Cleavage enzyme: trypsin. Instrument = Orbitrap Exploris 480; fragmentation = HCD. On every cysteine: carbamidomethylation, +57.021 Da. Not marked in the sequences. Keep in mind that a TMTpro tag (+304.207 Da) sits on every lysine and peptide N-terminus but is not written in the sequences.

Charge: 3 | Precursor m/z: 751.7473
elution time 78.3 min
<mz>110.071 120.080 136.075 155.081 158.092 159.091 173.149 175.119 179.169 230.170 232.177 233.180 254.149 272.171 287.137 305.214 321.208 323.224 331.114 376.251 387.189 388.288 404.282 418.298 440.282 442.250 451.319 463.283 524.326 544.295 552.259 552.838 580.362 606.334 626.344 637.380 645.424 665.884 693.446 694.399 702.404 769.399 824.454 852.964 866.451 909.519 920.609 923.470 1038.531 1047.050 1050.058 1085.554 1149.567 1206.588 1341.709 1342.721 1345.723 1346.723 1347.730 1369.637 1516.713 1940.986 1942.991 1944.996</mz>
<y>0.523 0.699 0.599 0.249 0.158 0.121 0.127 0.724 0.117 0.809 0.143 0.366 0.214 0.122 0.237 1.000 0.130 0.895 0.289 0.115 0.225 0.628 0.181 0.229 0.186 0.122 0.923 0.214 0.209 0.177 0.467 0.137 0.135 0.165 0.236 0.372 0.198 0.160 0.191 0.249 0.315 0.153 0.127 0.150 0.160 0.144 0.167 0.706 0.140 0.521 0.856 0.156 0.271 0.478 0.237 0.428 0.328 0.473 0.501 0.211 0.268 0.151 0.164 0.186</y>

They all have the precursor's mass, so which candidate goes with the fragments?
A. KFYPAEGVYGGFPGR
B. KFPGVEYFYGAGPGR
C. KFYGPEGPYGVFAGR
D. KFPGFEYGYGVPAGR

KFYGPEGPYGVFAGR, option C.

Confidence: high
Peak identities: y1 (175.119); y6 (606.334); y7 (769.399); y8 (866.451); y9 (923.470); y11 (1149.567); y12 (1206.588); y14 (1516.713); b3^2 (524.326); b4^2 (552.838); b6^2 (665.884); b7^2 (694.399); b9^2 (824.454); b10^2 (852.964); y1-NH3 (158.092); immonium F (120.080); immonium Y (136.075); whole tag (305.214)